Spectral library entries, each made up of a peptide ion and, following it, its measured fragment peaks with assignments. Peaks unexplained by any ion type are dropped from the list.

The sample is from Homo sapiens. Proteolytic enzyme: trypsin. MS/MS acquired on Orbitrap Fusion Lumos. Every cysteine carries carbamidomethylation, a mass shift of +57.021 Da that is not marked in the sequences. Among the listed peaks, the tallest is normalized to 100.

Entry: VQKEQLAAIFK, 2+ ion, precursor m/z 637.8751
- 1047.62 / 100 = y9
- 129.10 / 82 = y1-H2O
- 919.52 / 75 = y8
- 524.31 / 60 = y9++
- 228.13 / 59 = b2
- 294.18 / 58 = y2
- 579.83 / 43 = y10-NH3++
- 147.11 / 42 = y1
- 120.08 / 29 = Imm-F
- 790.48 / 29 = y7
- 579.34 / 27 = y10-H2O++
- 211.11 / 26 = b2-NH3
- 549.34 / 24 = y5
- 662.42 / 20 = y6
- 478.30 / 16 = y4
- 485.27 / 15 = b4
- 901.51 / 15 = y8-H2O
- 868.49 / 14 = b8
- 276.17 / 14 = y2-H2O
- 130.09 / 13 = y1-NH3
- 407.27 / 12 = y3
- 1030.60 / 9 = y9-NH3
- 981.57 / 8 = b9
Estimated probability: 99%

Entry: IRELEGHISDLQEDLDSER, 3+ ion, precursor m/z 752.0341
- 1306.57 / 100 = y11
- 575.79 / 94 = b10++
- 418.22 / 88 = b7++
- 698.38 / 76 = b6
- 835.44 / 74 = b7
- 863.37 / 61 = y7
- 1104.51 / 53 = y9
- 991.42 / 48 = y8
- 391.19 / 43 = y3
- 619.30 / 40 = y5
- 734.33 / 33 = y6
- 1219.54 / 30 = y10
- 518.28 / 27 = b9++
- 641.36 / 27 = b5
- 175.12 / 25 = y1
- 1150.57 / 24 = b10
- 474.76 / 23 = b8++
- 566.79 / 18 = b10-H2O++
- 974.40 / 18 = y8-NH3
- 632.33 / 17 = b11++
- 696.36 / 16 = b12++
- 807.44 / 15 = a7
- 506.22 / 15 = y4
- 948.52 / 15 = b8
- 1419.65 / 14 = y12
- 1289.53 / 14 = y11-NH3
- 746.36 / 13 = prec-NH3+++
- 201.12 / 11 = int IS
- 1263.66 / 11 = b11
- 818.41 / 10 = b7-NH3
- 973.42 / 10 = y8-H2O
- 316.15 / 9 = int ISD
- 487.21 / 9 = y8-H2O++
- 509.28 / 8 = b9-H2O++
- 195.09 / 8 = int GH
- 845.36 / 7 = y7-H2O
- 512.32 / 6 = b4
- 173.13 / 6 = int IS-CO
- 760.88 / 6 = b13++
Estimated probability: 99%

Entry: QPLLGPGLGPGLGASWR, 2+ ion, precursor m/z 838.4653
- 829.46 / 100 = prec-H2O++
- 1224.64 / 66 = y13
- 1167.63 / 54 = y12
- 900.47 / 51 = y9
- 843.45 / 31 = y8
- 175.12 / 25 = y1
- 339.20 / 20 = b3
- 208.11 / 17 = b2-H2O
- 1337.72 / 16 = y14
- 576.29 / 15 = y5
- 1450.82 / 14 = y15
- 492.28 / 12 = b5-NH3
- 1070.56 / 11 = y11
Estimated probability: 99%

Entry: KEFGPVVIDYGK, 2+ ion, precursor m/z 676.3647
- 129.10 / 100 = y1-H2O
- 367.20 / 55 = y3
- 1094.59 / 48 = y10
- 985.53 / 36 = b9
- 201.12 / 35 = int ID-CO
- 240.13 / 33 = b2-H2O
- 947.51 / 33 = y9
- 136.08 / 29 = Imm-Y
- 204.13 / 24 = y2
- 658.36 / 23 = b6
- 147.11 / 22 = y1
- 890.50 / 21 = y8
- 405.21 / 20 = b3
- 229.12 / 19 = int ID
- 120.08 / 17 = Imm-F
- 757.41 / 17 = b7
- 482.22 / 17 = y4
- 694.37 / 17 = y6
- 155.08 / 14 = int GP
- 130.09 / 11 = y1-NH3
Estimated probability: 99%